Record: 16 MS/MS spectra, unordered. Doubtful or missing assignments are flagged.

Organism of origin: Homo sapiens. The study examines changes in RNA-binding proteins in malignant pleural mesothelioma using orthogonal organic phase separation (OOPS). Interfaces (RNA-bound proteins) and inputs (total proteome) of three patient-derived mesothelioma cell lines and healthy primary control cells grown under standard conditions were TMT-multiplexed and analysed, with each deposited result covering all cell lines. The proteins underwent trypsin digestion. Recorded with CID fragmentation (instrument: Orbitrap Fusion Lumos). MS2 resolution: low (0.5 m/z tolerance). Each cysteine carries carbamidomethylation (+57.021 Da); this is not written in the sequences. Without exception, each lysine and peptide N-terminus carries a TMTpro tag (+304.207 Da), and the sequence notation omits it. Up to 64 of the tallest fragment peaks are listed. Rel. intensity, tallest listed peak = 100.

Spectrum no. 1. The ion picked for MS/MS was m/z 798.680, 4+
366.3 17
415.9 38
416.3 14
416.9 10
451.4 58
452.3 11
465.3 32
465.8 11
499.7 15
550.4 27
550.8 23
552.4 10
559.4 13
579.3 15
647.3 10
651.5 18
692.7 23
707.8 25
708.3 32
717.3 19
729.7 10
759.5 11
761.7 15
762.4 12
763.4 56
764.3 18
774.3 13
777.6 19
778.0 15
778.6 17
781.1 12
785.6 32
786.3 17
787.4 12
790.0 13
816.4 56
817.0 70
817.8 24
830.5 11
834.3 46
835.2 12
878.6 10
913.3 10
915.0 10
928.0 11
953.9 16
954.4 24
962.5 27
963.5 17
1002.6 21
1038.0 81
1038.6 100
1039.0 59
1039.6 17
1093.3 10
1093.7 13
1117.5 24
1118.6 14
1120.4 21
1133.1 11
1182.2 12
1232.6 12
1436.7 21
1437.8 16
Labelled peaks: 415.9 is b5++; 451.4 is y1; 452.3 is y1 13C; 465.3 is b6++; 579.3 is y2; 830.5 is b5; 954.4 is y16++; 1038.0 is y18++; 1093.7 is y8-H2O; 1117.5 is b8; 1118.6 is b8 13C; 1120.4 is b20++
Candidate peptides:
  TPNNVVSTPAPSPDASQLASSLSSQK | 60%

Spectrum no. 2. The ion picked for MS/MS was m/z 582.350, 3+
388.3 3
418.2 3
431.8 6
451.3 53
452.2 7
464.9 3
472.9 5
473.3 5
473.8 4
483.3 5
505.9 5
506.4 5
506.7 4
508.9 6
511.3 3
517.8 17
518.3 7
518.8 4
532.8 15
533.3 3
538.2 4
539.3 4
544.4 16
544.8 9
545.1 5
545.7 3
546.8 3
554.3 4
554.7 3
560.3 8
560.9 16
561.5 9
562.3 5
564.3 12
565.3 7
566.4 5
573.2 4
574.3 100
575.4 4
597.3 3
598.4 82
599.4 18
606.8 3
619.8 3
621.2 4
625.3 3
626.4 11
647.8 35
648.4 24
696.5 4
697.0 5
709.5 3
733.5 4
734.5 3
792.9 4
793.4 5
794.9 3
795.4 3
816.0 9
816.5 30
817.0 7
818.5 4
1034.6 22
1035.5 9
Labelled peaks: 418.2 is b1; 451.3 is y1; 452.2 is y1 13C; 517.8 is b7++; 574.3 is b8++; 598.4 is y2; 599.4 is y2 13C; 647.8 is b9++; 733.5 is b4; 1034.6 is b7; 1035.5 is b7 13C
Candidate peptides:
  LTTLEGDIFK | 98%
Chemical formula: C68[13C]14H135N13[15N]4O23
Monoisotopic mass: 1744.0268 Da
Protein match: Leucine-rich repeat neuronal protein 4 (LRRN4, Q8WUT4)

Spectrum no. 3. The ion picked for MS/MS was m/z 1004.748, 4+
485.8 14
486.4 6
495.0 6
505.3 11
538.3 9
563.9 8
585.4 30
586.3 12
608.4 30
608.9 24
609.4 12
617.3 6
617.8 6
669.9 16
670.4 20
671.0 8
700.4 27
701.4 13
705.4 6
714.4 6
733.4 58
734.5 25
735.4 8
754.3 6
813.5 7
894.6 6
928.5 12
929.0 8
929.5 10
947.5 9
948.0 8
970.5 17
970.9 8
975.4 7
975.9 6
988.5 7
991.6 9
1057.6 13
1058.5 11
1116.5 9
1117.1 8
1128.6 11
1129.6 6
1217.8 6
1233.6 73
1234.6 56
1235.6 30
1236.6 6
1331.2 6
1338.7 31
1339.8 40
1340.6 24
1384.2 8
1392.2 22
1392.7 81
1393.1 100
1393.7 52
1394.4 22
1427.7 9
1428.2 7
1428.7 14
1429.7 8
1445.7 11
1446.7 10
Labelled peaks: 505.3 is b2; 538.3 is b8++; 585.4 is y5; 586.3 is y5 13C; 617.3 is b10++; 669.9 is y12++; 700.4 is y6; 701.4 is y6 13C; 733.4 is b4; 734.5 is b4 13C; 813.5 is y7; 928.5 is y8; 947.5 is y18++; 970.5 is b7-H2O; 988.5 is b7; 1057.6 is y9; 1116.5 is y21++; 1128.6 is y10; 1129.6 is y10 13C; 1233.6 is b10; 1234.6 is b10 13C; 1338.7 is y12; 1339.8 is b25++; 1392.7 is y27++; 1427.7 is b12 or y28++
Candidate peptides:
  AEPMPSASSAPPASSLYSSPVNSSAPLAEDIDPELAR | 90%
Chemical formula: C167[13C]7H276N42[15N]2O62S
Monoisotopic mass: 4014.9693 Da
Protein match: Hepatocyte growth factor-regulated tyrosine kinase substrate (HGS, O14964)

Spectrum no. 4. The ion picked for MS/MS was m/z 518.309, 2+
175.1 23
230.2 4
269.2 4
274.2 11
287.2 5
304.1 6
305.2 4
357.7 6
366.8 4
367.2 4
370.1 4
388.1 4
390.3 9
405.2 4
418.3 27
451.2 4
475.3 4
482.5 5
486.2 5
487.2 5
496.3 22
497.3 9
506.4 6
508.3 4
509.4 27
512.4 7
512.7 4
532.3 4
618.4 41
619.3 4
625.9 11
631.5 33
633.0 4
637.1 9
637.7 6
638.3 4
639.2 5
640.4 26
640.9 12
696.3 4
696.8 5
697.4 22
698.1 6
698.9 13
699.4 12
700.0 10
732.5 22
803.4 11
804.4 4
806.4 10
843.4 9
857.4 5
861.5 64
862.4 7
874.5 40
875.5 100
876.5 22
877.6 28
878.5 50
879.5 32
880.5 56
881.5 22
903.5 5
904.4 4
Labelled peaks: 175.1 is y1; 287.2 is y2-NH3; 304.1 is y2; 388.1 is y3-NH3; 390.3 is a1; 405.2 is y3; 418.3 is b1; 475.3 is b2; 486.2 is y4-H2O; 487.2 is y4-NH3; 509.4 is precursor-H2O++; 532.3 is b3; 618.4 is y6; 619.3 is y6 13C; 631.5 is b4; 732.5 is b5; 861.5 is b6; 862.4 is b6 13C
Candidate peptides:
  IGGVTER | 99%
Chemical formula: C38[13C]7H79N11[15N]2O14
Monoisotopic mass: 1034.6045 Da
Protein match: Fumarate hydratase, mitochondrial (FH, P07954)

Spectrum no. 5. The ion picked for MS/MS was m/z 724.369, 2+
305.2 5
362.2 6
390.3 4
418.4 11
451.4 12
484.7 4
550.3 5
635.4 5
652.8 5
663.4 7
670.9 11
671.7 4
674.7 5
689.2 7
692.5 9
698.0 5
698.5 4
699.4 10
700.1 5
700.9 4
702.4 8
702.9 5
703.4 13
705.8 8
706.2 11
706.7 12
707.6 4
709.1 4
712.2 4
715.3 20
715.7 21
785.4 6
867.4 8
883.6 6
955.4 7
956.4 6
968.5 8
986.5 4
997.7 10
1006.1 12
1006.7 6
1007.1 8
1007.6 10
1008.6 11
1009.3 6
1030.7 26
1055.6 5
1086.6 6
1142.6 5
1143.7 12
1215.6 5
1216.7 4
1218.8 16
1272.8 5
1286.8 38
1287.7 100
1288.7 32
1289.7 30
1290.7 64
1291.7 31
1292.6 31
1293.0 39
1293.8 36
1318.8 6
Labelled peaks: 362.2 is b1; 550.3 is b3; 635.4 is a4; 663.4 is b4; 692.5 is a5; 702.4 is b5-H2O; 715.7 is precursor-H2O++; 785.4 is y7; 867.4 is b6; 955.4 is y9; 956.4 is y9 13C; 968.5 is b7; 1055.6 is b8; 1086.6 is y10; 1142.6 is b9
Candidate peptides:
  GMGLGFTSSMR | 90%
Chemical formula: C55[13C]7H103N15[15N]2O18S2
Monoisotopic mass: 1446.7284 Da
Protein match: Arginine/serine-rich coiled-coil protein 2 (RSRC2, Q7L4I2)

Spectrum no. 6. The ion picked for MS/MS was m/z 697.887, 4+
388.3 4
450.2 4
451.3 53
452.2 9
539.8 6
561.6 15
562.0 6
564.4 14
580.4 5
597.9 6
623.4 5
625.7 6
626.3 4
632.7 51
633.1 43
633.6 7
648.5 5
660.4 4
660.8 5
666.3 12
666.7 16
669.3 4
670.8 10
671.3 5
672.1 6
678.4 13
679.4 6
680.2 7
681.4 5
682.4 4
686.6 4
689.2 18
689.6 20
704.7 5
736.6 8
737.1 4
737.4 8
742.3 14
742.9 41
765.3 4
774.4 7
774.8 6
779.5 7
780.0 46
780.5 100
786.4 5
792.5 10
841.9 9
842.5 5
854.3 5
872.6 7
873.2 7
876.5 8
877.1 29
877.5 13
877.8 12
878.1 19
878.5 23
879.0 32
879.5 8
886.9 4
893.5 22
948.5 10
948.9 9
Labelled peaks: 451.3 is y1; 452.2 is y1 13C; 564.4 is y2; 678.4 is y3; 679.4 is y3 13C; 774.4 is y4-H2O; 792.5 is y4; 841.9 is b9++; 876.5 is y5-NH3; 893.5 is y5; 948.5 is b11++
Candidate peptides:
  CGDLEEELKNVTNNLK | 90%
Chemical formula: C101[13C]21H205N25[15N]6O39S
Monoisotopic mass: 2787.5258 Da
Protein match: Tropomyosin alpha-4 chain (TPM4, P67936)

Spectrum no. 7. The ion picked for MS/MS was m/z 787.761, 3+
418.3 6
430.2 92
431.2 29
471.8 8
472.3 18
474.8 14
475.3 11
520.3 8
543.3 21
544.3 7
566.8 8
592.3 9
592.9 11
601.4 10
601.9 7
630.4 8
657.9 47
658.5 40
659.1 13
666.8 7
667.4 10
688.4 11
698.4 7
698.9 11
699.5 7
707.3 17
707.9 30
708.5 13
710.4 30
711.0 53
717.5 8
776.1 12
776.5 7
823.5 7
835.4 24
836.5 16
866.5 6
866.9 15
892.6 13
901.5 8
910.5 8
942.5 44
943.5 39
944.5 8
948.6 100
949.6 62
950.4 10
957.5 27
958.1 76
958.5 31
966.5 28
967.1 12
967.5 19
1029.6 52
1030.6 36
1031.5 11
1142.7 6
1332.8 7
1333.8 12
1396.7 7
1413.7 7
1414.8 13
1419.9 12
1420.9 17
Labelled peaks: 418.3 is b6++; 430.2 is y4; 431.2 is y4 13C; 471.8 is y9++; 474.8 is b7++; 520.3 is b3; 543.3 is y5; 544.3 is y5 13C; 566.8 is b9++; 601.4 is b10-H2O++; 630.4 is y6; 657.9 is b11-H2O++; 667.4 is b11++; 688.4 is b5; 698.4 is y14-H2O++; 707.3 is y14++; 710.4 is b12++; 717.5 is y7; 835.4 is b6; 836.5 is b6 13C; 866.9 is b15++; 942.5 is y9; 948.6 is b7; 949.6 is b7 13C; 957.5 is b17-H2O++; 966.5 is b17++; 1029.6 is y10; 1030.6 is y10 13C; 1142.7 is y11; 1332.8 is b11; 1396.7 is y14-NH3; 1413.7 is y14; 1419.9 is b12
Candidate peptides:
  GGTPAFLPSSLSPQSSLPASR | 99%
Chemical formula: C98[13C]7H170N26[15N]2O33
Monoisotopic mass: 2360.2661 Da
Protein match: PDZ and LIM domain protein 2 (PDLIM2, Q96JY6)

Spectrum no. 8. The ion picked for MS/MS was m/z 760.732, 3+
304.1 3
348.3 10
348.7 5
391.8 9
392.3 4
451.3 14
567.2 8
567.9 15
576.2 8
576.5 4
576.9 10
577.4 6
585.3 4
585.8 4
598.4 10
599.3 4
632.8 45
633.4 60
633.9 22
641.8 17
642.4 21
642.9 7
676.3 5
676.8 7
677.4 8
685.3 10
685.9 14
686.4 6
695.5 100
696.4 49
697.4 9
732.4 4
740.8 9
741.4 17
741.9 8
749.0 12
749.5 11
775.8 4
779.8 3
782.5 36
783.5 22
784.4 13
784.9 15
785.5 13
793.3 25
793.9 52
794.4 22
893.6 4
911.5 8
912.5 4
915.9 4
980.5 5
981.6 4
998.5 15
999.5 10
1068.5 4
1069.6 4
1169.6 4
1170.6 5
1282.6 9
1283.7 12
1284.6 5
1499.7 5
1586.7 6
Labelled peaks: 348.3 is y3++; 391.8 is y4++; 451.3 is y1; 576.2 is b8-H2O++; 585.3 is b8++; 598.4 is y2; 599.3 is y2 13C; 632.8 is b9-H2O++; 641.8 is b9++; 676.3 is b10-H2O++; 677.4 is y3-H2O; 685.3 is b10++; 695.5 is y3; 696.4 is y3 13C; 740.8 is b11-H2O++; 779.8 is y11++; 782.5 is y4; 783.5 is y4 13C; 784.9 is b12-H2O++ or b12-NH3++; 793.9 is b12++; 893.6 is y5-H2O; 911.5 is y5; 912.5 is y5 13C; 915.9 is b14++; 980.5 is y6-H2O; 998.5 is y6; 999.5 is y6 13C; 1068.5 is b7; 1169.6 is b8; 1282.6 is b9
Candidate peptides:
  GISCMNTTLSESPFK | 99%
Chemical formula: C86[13C]14H164N20[15N]4O31S2
Monoisotopic mass: 2279.1787 Da
Protein match: Inorganic pyrophosphatase (PPA1, Q15181)

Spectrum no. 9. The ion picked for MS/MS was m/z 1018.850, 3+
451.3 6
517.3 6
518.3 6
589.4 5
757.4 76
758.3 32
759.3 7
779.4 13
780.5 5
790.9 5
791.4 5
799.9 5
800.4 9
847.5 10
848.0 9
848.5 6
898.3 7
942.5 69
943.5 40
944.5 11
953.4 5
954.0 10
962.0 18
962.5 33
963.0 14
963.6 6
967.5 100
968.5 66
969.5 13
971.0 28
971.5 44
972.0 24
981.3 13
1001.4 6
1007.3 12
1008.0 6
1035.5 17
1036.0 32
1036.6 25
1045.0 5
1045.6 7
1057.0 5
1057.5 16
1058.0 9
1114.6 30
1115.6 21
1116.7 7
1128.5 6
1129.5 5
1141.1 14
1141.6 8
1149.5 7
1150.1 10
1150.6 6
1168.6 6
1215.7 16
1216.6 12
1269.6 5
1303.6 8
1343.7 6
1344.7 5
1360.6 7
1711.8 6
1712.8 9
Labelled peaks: 517.3 is b2; 518.3 is y4; 589.4 is y5; 757.4 is y7; 758.3 is y7 13C; 779.4 is b4; 780.5 is b4 13C; 799.9 is b11++; 847.5 is b12-H2O++; 942.5 is b5; 943.5 is b5 13C; 962.0 is b14-H2O++; 967.5 is y9; 968.5 is y9 13C; 971.0 is b14++; 1035.5 is b15-H2O++; 1057.0 is y19++; 1114.6 is y10; 1115.6 is y10 13C; 1150.1 is b17++; 1168.6 is b7; 1215.7 is y11; 1216.6 is y11 13C; 1343.7 is y12; 1344.7 is y12 13C; 1711.8 is b12
Candidate peptides:
  IVDFYPEDNNSLQTFPIPAAEVDR | 90%
Chemical formula: C132[13C]7H209N31[15N]2O44
Monoisotopic mass: 3053.5307 Da
Protein match: Nuclear receptor 2C2-associated protein (NR2C2AP, Q86WQ0)

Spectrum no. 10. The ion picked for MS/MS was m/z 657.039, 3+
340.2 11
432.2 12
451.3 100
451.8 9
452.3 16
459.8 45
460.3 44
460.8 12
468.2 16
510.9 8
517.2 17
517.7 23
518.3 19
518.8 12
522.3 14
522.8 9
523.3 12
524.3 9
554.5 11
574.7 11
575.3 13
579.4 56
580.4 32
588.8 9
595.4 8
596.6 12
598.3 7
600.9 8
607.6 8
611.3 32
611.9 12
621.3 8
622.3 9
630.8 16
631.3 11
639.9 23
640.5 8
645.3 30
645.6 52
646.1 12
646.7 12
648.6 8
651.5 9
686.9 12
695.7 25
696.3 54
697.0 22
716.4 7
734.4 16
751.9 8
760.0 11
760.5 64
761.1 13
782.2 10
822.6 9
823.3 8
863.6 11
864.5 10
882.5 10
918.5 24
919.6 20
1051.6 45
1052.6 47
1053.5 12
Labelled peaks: 451.3 is y1; 459.8 is y5++; 579.4 is y2; 696.3 is b9++; 760.0 is b10++; 863.6 is b4; 918.5 is y5; 1051.6 is b6
Candidate peptides:
  WCVLSTPEIQK | 98%
Chemical formula: C77[13C]14H147N17[15N]4O24S
Monoisotopic mass: 1968.1000 Da
Protein match: Melanotransferrin (MELTF, P08582)

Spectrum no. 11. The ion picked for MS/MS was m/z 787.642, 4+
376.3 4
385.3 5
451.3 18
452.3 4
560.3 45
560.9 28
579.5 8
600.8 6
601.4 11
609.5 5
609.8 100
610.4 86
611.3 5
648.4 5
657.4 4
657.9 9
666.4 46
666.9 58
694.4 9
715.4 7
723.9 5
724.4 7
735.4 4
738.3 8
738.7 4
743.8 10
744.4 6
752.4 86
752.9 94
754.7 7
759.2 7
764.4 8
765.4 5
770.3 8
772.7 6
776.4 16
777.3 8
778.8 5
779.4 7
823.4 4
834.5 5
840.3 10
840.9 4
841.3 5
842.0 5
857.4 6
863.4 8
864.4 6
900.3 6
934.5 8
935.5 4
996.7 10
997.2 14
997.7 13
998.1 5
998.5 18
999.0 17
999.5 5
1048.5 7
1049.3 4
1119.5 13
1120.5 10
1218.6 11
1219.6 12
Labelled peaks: 451.3 is y1; 452.3 is y1 13C; 610.4 is y7++; 752.4 is b4; 1048.5 is b7; 1219.6 is y7
Candidate peptides:
  CSSLQAPIMLLSGHEGEVYCCK | 90%
Chemical formula: C122[13C]14H221N31[15N]4O41S4
Monoisotopic mass: 3146.5518 Da
Protein match: U5 small nuclear ribonucleoprotein 40 kDa protein (SNRNP40, Q96DI7)

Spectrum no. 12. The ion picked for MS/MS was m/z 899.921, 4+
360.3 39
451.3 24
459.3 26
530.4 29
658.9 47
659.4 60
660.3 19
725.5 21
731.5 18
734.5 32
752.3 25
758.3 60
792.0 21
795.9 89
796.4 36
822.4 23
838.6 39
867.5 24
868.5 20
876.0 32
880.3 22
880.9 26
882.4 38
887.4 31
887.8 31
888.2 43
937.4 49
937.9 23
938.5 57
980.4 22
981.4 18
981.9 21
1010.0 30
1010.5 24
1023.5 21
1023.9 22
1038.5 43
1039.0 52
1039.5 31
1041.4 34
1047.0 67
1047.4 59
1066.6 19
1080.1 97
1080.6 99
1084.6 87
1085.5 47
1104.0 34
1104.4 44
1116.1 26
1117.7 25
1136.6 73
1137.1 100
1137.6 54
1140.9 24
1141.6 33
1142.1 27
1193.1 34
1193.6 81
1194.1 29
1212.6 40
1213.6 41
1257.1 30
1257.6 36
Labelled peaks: 360.3 is y3; 459.3 is y4; 530.4 is y5; 659.4 is y6; 660.3 is y6 13C; 731.5 is b4; 822.4 is y7; 937.4 is y8; 937.9 is b15++; 981.9 is b16++; 1010.0 is b17++; 1038.5 is b18++; 1066.6 is y9-H2O; 1084.6 is y9; 1085.5 is y9 13C; 1117.7 is b8; 1136.6 is b20++; 1140.9 is y21++; 1193.1 is b21++; 1212.6 is y10; 1257.1 is b22++
Candidate peptides:
  AEPEAGEEQAGDDRDSGGPVLQFDYEAVANR | 99%
Chemical formula: C145[13C]7H231N41[15N]2O58
Monoisotopic mass: 3595.6624 Da
Protein match: Ribosomal RNA processing protein 1 homolog A (RRP1, P56182)

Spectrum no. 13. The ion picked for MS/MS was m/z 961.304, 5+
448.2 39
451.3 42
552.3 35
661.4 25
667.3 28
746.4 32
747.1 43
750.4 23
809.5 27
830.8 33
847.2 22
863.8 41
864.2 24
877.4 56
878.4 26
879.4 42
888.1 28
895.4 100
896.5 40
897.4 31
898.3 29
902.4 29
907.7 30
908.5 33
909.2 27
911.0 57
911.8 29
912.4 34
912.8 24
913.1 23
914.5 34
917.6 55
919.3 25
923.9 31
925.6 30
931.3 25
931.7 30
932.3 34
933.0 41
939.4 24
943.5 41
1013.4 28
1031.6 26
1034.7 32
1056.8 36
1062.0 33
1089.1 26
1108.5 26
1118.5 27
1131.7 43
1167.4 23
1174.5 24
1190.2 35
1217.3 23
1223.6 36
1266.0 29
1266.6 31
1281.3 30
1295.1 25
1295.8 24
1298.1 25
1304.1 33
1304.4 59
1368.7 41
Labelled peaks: 448.2 is y5++; 451.3 is y1; 552.3 is y2; 667.3 is y3; 746.4 is b5-H2O; 877.4 is b6; 895.4 is y5; 896.5 is y5 13C; 1034.7 is y16++; 1108.5 is y17++; 1295.1 is b18++; 1368.7 is b19++
Candidate peptides:
  VFVGGLSPDTSEEQIKEYFGAFGEIENIELPMDTK | 90%
Chemical formula: C199[13C]21H340N42[15N]6O68S
Monoisotopic mass: 4801.4870 Da
Protein match: Heterogeneous nuclear ribonucleoprotein D-like (HNRNPDL, O14979)

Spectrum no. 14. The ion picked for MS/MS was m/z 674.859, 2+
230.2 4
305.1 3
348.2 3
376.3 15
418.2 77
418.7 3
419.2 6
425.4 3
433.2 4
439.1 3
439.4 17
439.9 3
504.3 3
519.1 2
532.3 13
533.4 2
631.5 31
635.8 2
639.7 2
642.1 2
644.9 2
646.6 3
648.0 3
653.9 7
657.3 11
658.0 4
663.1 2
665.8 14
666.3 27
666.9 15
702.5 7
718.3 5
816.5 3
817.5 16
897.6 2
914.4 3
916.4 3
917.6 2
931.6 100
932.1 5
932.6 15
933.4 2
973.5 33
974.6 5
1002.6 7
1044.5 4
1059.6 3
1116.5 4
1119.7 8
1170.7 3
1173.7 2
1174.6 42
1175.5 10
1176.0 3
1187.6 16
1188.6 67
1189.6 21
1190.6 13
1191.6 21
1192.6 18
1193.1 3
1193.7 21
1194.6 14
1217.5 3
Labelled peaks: 348.2 is a1; 376.3 is b1; 418.2 is y4; 504.3 is a3; 532.3 is b3; 631.5 is b4; 665.8 is precursor-H2O++; 702.5 is b5; 718.3 is y7; 816.5 is b6; 817.5 is y8; 914.4 is b7-NH3; 916.4 is y9; 931.6 is b7; 973.5 is y10; 974.6 is y10 13C; 1002.6 is b8; 1059.6 is b9; 1174.6 is b10; 1175.5 is b10 13C
Candidate peptides:
  AGVVANDAGDR | 99%
Chemical formula: C49[13C]7H94N16[15N]2O20
Monoisotopic mass: 1347.7067 Da
Protein match: Heat shock 70 kDa protein 14 (HSPA14, Q0VDF9)

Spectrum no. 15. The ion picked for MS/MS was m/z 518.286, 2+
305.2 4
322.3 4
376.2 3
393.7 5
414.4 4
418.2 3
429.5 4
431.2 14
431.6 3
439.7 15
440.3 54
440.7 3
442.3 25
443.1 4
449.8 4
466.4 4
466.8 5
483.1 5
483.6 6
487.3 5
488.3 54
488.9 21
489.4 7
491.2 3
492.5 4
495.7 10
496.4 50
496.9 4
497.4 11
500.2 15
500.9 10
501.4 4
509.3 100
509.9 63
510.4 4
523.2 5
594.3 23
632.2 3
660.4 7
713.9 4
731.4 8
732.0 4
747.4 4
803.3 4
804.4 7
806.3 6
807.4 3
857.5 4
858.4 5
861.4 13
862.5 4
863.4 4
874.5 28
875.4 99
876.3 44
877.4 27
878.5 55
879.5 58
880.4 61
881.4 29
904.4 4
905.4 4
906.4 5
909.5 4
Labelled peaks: 376.2 is y4; 414.4 is a1; 431.2 is b6++; 442.3 is b1; 443.1 is b1 13C; 509.3 is precursor-H2O++; 523.2 is y5; 594.3 is y6; 660.4 is b3; 747.4 is b4; 804.4 is b5; 861.4 is b6; 862.5 is b6 13C
Candidate peptides:
  HAFSGGR | 99%
Chemical formula: C39[13C]7H71N13[15N]2O12
Monoisotopic mass: 1034.5582 Da
Protein match: Tryptophan--tRNA ligase, cytoplasmic (WARS1, P23381)

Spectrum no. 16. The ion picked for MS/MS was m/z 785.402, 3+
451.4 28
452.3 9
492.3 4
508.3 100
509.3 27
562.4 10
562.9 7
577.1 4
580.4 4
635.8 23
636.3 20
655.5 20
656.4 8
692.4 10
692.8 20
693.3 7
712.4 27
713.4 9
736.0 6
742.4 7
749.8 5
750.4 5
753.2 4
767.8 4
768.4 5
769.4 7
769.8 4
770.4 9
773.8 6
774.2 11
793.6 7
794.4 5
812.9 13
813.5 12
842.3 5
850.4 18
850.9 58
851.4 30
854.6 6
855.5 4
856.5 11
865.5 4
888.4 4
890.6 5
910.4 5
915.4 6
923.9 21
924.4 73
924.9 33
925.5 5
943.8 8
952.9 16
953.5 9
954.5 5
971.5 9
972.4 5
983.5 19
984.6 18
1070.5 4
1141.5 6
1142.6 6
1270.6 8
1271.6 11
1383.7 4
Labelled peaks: 451.4 is y1; 452.3 is y1 13C; 508.3 is y2; 509.3 is y2 13C; 562.4 is b8-H2O++; 635.8 is b9++; 655.5 is y3; 656.4 is y3 13C; 692.8 is b10++; 712.4 is y4; 713.4 is y4 13C; 769.4 is y5; 793.6 is b12++; 812.9 is b13-H2O++; 850.9 is b14++; 854.6 is b5; 856.5 is y6; 924.4 is b15++; 952.9 is b16++; 953.5 is y7-H2O; 971.5 is y7; 972.4 is y7 13C; 983.5 is b6; 1070.5 is b7; 1141.5 is b8; 1270.6 is b9; 1383.7 is b10
Candidate peptides:
  SSDFLESAELDSGGFGK | 99%
Chemical formula: C91[13C]14H162N20[15N]4O36
Monoisotopic mass: 2353.1935 Da
Protein match: Receptor-interacting serine/threonine-protein kinase 1 (RIPK1, Q13546)